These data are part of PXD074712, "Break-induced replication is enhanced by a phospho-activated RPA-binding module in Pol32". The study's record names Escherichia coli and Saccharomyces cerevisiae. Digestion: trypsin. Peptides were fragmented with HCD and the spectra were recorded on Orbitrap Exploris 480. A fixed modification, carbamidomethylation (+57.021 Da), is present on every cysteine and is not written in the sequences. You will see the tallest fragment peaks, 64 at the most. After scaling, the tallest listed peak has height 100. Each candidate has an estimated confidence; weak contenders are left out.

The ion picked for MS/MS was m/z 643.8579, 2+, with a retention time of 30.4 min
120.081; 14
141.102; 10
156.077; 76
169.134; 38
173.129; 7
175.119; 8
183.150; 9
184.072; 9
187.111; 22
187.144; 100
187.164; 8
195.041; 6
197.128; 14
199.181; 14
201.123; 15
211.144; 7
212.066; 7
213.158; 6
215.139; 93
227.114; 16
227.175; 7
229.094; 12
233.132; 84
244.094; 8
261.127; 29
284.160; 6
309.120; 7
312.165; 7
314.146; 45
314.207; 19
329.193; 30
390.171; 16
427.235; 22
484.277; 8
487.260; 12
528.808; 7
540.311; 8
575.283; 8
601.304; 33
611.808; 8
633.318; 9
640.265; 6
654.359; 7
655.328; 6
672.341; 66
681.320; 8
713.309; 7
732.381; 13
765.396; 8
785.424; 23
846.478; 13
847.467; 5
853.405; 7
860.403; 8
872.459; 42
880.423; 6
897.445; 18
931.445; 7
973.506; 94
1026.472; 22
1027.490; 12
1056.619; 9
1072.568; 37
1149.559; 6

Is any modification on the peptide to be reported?
None.

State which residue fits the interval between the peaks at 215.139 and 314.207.
With a residue mass of 99.068, valine (V) matches the gap of 99.068.

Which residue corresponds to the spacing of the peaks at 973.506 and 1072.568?
The residue mass of valine (V) is 99.068, which matches the gap of 99.062.

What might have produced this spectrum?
{"TLVTSIANSAPGR": "secure, 99%"}

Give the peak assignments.
173.13 -> int VT-CO | 175.12 -> y1 | 187.14 -> a2 | 197.13 -> b2-H2O | 201.12 -> int VT | 213.16 -> int LV | 215.14 -> b2 | 312.17 -> y3-NH3 | 314.21 -> b3 | 329.19 -> y3 | 484.28 -> b5-H2O | 487.26 -> y5 | 601.30 -> y6 | 672.34 -> y7 | 785.42 -> y8 | 872.46 -> y9 | 973.51 -> y10 | 1072.57 -> y11

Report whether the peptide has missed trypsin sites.
No, none.